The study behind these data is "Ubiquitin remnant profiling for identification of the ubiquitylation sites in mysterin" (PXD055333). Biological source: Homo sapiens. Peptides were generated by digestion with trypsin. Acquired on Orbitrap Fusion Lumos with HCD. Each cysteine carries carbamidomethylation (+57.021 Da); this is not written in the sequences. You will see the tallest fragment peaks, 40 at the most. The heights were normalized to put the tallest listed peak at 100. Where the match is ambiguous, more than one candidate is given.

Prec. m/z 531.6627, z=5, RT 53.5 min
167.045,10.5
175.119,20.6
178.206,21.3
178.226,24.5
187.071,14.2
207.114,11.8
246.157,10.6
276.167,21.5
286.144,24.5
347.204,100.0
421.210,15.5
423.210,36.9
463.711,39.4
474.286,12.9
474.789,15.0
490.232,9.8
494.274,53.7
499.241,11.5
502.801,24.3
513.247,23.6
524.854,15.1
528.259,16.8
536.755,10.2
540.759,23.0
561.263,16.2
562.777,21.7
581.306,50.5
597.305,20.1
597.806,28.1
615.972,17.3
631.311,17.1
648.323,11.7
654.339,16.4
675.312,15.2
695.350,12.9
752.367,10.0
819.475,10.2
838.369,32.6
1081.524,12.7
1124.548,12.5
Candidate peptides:
1. ERHPGSFDVVHVK[+114.0429]DANGNSFATR [99%]
Elemental formula: C113H172N38O37
Theoretical neutral mass: 2653.2746 Da
Mass error: +1.0 ppm
Matched intensity: 54%
Bonds covered: 12 of 22
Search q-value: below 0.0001
Observed mass: 2653.277 Da
Fragment annotation:
175.119,y1
276.167,y2
347.204,y3
494.274,y4
581.306,y5
695.350,y6
752.367,y7
423.210,b3
463.711,b8++
513.247,b9++
1124.548,b10
562.777,b10++
631.311,b11++
421.210,b11+++
528.259,p-NH3^5
187.071,int. DA